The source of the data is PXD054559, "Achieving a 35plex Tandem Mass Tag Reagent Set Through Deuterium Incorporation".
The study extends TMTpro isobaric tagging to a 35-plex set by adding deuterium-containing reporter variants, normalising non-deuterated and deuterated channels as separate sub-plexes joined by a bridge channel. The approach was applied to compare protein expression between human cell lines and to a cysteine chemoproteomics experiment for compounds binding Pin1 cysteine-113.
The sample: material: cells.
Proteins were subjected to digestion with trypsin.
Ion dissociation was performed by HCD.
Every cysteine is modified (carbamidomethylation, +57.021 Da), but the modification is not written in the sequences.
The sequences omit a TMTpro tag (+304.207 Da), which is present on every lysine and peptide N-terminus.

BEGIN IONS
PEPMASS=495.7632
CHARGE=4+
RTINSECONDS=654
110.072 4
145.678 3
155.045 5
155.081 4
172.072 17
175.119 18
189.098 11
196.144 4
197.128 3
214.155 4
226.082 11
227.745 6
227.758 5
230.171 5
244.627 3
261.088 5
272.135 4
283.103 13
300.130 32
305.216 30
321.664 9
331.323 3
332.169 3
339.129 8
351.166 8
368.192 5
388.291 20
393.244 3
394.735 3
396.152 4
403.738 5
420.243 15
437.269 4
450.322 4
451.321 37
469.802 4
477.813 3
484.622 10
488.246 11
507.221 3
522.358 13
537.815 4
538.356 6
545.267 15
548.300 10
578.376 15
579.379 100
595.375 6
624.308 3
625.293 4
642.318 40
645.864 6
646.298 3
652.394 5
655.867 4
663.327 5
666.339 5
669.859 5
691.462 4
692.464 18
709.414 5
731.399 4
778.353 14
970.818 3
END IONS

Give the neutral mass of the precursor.
The expression (m/z − 1.00728) × 4 evaluates to 1979.024 Da.

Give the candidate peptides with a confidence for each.
1. DQDDQKPGPSER, 99%

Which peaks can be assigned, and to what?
[(175.119, "y1+"), (488.246, "y4+"), (244.627, "y4++"), (545.267, "y5+"), (642.318, "y6+"), (321.664, "y6++"), (537.815, "y7++"), (420.243, "b1+"), (548.300, "b2+"), (663.327, "b3+"), (778.353, "b4+"), (669.859, "b6++"), (624.308, "y6-H2O+"), (625.293, "y6-NH3+"), (646.298, "b3-NH3+"), (305.216, "cleaved tag")]